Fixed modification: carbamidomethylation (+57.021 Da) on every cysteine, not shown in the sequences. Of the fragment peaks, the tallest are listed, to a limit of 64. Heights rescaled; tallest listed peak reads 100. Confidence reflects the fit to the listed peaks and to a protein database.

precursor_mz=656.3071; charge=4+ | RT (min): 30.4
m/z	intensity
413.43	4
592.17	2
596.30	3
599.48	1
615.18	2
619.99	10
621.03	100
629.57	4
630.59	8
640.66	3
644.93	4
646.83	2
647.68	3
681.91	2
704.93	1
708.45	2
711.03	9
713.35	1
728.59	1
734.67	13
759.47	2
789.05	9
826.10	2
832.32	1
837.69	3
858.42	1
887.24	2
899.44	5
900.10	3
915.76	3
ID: unidentified
Measured neutral mass: 2621.199 Da

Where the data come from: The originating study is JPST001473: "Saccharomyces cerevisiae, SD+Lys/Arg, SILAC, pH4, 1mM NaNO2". Organism of origin: Saccharomyces cerevisiae. Cleavage enzyme: trypsin. Instrument: LTQ Orbitrap, CID. Low-resolution MS/MS; allow 0.5 m/z on fragment masses.